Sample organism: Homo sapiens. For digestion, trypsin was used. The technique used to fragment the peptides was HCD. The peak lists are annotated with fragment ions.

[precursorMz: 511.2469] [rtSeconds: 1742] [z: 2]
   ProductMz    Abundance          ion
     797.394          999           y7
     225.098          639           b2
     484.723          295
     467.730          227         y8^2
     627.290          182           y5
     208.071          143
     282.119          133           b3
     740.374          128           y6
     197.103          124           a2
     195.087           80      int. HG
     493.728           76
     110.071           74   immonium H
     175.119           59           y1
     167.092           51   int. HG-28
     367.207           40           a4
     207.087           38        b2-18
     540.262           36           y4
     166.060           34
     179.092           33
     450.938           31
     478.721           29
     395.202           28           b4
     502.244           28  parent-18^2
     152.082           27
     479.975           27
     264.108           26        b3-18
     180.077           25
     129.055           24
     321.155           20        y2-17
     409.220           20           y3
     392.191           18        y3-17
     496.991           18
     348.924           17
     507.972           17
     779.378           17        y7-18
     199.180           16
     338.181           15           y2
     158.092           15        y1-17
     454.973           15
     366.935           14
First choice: SHGLSMAYR, probability 99%
Mods: none
Explained intensity: 78%
Organism: Homo sapiens
Order taken from the database: none